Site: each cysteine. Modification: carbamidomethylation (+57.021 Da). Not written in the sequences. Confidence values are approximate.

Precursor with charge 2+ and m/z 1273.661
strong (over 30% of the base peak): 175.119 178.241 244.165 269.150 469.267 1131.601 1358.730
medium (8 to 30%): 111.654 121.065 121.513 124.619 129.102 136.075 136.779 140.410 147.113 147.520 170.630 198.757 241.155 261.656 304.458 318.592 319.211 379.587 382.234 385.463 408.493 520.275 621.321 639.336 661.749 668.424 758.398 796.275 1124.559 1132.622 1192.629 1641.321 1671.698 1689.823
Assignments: 147.113 = y1; 244.165 = y2; 1131.601 = y11; 1358.730 = y13; 269.150 = b2; 382.234 = b3; 469.267 = b4; 758.398 = b7; 129.102 = y1-H2O; 639.336 = b6-H2O; 241.155 = a2; 136.075 = imm. Y
Best match: [Delta:H(2)C(2)]-IELSSTTSTEINLPYITAEGGVPK 0.40

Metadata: Derived from Prevotella intermedia ATCC 25611 = DSM 20706. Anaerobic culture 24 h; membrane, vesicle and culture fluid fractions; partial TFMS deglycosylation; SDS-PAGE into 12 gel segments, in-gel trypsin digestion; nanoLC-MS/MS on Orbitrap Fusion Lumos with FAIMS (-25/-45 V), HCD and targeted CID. Sample details: strain: ATCC 25611; medium: brain-heart infusion and tryptic soy broth with hemin, vitamin K and cysteine; time: 24 h growth. The digest was prepared with trypsin. Spectra from Orbitrap Fusion Lumos.